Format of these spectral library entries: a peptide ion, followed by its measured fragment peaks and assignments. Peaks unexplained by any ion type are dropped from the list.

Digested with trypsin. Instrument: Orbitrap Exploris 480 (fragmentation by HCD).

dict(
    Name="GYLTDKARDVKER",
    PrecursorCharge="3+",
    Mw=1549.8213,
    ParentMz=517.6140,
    peaks=[(102.055,4,"E immonium"),(136.076,28,"Y immonium"),(175.119,9,"y1"),(193.097,64,"a2"),(221.092,23,"b2"),(249.159,2,"YL-CO internal"),(266.165,2,"y4++"),(277.155,1,"YL internal"),(334.176,3,"b3"),(406.557,3,"y10+++"),(435.225,1,"b4"),(437.251,3,"y7++"),(444.252,26,"y11+++"),(498.606,11,"y12+++"),(501.295,20,"y8++"),(511.609,11,"prec-H2O+++"),(531.322,3,"y4"),(550.296,1,"y9-NH3++"),(558.809,20,"y9++"),(600.327,3,"y10-H2O++"),(600.822,5,"y10-NH3++"),(609.333,91,"y10++"),(656.870,6,"y11-H2O++"),(657.365,9,"y11-NH3++"),(665.875,100,"y11++"),(747.399,1,"y12++")]
)
Probability: 99%

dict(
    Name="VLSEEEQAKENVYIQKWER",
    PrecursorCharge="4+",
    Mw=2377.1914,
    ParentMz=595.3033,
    peaks=[(101.071,10,"Q immonium"),(102.055,16,"E immonium"),(136.076,35,"Y immonium"),(175.119,12,"y1"),(185.165,100,"a2"),(189.087,19,"SE-CO internal"),(201.123,6,"LS internal"),(213.159,31,"b2"),(217.081,23,"SE internal"),(241.080,6,"EE-H2O internal"),(242.150,9,"IQ internal"),(259.091,6,"EE internal"),(430.243,5,"y6++"),(490.240,16,"y3"),(511.773,9,"y7++"),(591.052,6,"prec-NH3++++"),(618.335,18,"y4"),(650.660,12,"y15+++"),(693.677,10,"y16+++"),(722.686,99,"y17+++"),(729.370,5,"y5-NH3"),(746.394,32,"y5"),(782.416,15,"y12++"),(837.935,9,"y13-NH3++"),(846.445,10,"y13++"),(859.478,23,"y6"),(902.457,7,"y14-NH3++"),(910.966,14,"y14++"),(966.982,7,"y15-NH3++"),(975.489,17,"y15++"),(1022.539,20,"y7"),(1040.013,6,"y16++"),(1083.530,5,"y17++")]
)
Probability: 99%